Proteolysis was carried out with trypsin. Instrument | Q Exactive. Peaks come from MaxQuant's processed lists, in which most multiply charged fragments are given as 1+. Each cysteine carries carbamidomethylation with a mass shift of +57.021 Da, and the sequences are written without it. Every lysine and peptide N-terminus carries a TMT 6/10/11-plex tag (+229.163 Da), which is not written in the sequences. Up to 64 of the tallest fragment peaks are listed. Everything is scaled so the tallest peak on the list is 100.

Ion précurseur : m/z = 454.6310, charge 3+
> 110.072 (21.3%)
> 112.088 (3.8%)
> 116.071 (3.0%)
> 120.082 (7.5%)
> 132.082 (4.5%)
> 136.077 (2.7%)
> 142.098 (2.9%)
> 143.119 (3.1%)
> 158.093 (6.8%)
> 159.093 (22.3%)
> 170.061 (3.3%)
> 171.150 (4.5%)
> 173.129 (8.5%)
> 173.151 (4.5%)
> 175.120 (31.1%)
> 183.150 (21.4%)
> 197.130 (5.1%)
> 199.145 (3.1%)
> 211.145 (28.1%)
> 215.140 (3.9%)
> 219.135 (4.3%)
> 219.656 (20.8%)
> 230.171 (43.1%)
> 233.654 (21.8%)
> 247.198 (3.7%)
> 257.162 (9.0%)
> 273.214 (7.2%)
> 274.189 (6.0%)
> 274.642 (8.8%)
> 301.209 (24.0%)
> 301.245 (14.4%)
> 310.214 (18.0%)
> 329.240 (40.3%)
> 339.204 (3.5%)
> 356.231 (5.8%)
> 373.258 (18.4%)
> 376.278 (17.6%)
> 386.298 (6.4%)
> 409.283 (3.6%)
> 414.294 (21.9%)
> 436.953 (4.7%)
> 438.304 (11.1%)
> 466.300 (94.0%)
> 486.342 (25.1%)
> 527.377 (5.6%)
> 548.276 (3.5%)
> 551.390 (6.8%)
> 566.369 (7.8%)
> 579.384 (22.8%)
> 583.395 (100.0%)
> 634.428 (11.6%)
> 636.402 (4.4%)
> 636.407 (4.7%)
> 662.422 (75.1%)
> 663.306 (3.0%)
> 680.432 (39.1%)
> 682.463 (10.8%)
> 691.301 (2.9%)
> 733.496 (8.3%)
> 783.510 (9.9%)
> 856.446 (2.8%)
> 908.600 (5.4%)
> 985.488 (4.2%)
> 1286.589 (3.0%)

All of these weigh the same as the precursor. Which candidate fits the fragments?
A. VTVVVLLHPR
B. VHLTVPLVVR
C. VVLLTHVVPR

B. b and y ions that find a matching peak: 2 for A, 12 for B and 2 for C.

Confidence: very strong, 99%
Annotation: y5 = 583.395, b2 = 466.300, b4-H2O = 662.422, tag ion = 230.171, b1 = 329.240, b4 = 680.432, y1 = 175.120, internal PL = 211.145, y4 = 486.342, b3 = 579.384, b2++ = 233.654, internal PL-CO = 183.150, immonium H = 110.072, y3 = 373.258, internal VPL = 310.214, a1 = 301.245, a2 = 438.304, y6 = 682.463, y7 = 783.510, y2-NH3 = 257.162, y5-NH3 = 566.369, y1-NH3 = 158.093, a3 = 551.390, y2 = 274.189, y3-NH3 = 356.231, internal VP = 197.130, internal VV-CO = 171.150, internal LT = 215.140, immonium R-NH3 = 112.088, internal VPLV = 409.283, internal VV = 199.145